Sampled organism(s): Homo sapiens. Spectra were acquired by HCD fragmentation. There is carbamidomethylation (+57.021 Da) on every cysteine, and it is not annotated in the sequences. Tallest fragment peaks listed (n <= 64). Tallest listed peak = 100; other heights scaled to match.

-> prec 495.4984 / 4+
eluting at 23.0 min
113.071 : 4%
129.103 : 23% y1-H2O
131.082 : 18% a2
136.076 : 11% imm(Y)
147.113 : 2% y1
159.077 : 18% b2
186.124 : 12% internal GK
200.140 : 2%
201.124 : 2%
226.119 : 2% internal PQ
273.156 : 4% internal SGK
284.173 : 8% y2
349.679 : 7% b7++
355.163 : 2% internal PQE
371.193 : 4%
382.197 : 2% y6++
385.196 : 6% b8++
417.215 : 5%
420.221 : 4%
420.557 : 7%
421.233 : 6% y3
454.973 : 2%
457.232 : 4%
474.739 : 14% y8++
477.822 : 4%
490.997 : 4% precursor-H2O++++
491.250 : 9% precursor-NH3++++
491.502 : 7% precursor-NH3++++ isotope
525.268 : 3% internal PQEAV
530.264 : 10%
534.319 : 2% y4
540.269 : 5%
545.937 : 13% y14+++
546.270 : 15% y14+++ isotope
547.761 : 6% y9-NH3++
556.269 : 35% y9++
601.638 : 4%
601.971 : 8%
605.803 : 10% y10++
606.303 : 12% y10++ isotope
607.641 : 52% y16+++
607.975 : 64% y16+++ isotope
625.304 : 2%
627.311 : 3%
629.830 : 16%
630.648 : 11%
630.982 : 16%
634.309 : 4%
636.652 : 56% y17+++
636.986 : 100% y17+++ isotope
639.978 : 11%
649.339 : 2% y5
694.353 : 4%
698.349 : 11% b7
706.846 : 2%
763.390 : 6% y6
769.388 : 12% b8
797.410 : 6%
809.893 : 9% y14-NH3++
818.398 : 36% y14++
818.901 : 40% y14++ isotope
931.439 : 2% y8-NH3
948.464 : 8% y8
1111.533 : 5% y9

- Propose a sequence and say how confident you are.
  1. ASGKPQEAVYGQNDIHHK (99%)

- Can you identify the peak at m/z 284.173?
  The signal at m/z 284.173 is annotated y2: the last 2 residues (HK), charge 1+.